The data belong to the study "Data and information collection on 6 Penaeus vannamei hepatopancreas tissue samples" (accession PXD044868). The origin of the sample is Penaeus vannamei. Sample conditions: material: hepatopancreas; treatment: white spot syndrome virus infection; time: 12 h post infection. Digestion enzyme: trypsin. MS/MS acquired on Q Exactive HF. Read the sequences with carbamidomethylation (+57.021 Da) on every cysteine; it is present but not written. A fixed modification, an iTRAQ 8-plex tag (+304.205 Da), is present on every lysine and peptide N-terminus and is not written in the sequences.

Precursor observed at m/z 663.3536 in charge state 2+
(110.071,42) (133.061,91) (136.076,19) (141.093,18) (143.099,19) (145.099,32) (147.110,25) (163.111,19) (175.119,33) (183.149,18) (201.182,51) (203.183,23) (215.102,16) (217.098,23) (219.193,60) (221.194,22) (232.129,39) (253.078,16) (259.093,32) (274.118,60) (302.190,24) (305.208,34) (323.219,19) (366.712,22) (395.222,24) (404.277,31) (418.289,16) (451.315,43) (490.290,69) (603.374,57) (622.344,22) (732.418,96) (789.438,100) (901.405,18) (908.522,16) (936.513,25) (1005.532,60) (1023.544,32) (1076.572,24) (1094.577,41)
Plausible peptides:
* GQLEGFSAVN | 0.99
Modifications: only the fixed ones; Formula: C51[13C]7H92N15[15N]O19; Precursor error: -0.3 ppm; Cleavages seen: 8 of 9; Protein: Beta-thymosin 3 (C7M84_021315, A0A423U8V3); Observed mass: 1324.693 Da; Peptide ends: one end was not made by the enzyme; Order not fixed by the main ion series: G1-Q2
Fragment matches: y_1 at 133.061, y_2-17 at 215.102, y_2 at 232.129, b_2 at 490.290, b_3 at 603.374, b_4 at 732.418, b_5 at 789.438, b_6 at 936.513, b_7-18 at 1005.532, b_7 at 1023.544, b_8-18 at 1076.572, b_8 at 1094.577